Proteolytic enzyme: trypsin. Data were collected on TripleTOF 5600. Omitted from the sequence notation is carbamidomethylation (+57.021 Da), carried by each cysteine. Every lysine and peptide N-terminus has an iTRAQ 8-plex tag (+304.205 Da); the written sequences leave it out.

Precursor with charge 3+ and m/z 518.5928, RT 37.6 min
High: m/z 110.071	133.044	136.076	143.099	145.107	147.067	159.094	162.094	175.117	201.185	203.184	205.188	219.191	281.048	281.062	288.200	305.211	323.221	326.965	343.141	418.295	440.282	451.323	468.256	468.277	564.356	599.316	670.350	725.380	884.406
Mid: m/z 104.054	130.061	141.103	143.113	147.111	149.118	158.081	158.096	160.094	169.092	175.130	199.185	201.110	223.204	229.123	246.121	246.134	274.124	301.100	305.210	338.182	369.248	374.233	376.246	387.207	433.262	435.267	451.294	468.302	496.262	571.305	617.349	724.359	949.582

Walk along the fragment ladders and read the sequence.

The neutral mass is 1552.757 Da for the 3+ precursor at m/z 518.5928.

y series read C-terminus first; origin at water plus a proton (19.018):
y1 175.117: +156.099 = R
y2 338.182: +163.065 = Y
y4 564.356: +226.174 = possibly L/I + L/I
y6 884.406: +320.050 = possibly C(+57.02) + C(+57.02)
Final y -> MH+: 669.36 = a gap that this step does not resolve

The b series is read from the N-terminus and starts from a proton (1.007):
b1 468.277: +467.270 = Y with the terminal +304.21
b2 599.316: +131.039 = M
b3 670.350: +71.034 = A

These singly charged ions give only part of the sequence: YMA(320.050 Da)(226.174 Da)YR.

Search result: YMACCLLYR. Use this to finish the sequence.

- C[+57.0215]C[+57.0215]: calculated 320.061, observed 320.050
- LL: calculated 226.168, observed 226.174
Total: 1552.751 Da calculated, 1552.757 Da from the precursor.

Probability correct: 0.99
Peaks accounted for:
468.277,b1
136.076,imm Y
175.117,y1
440.282,a1
305.211,cleaved tag
599.316,b2
884.406,y6
133.044,imm C(cam)
670.350,b3
564.356,y4
338.182,y2
387.207,int CLL
104.054,imm M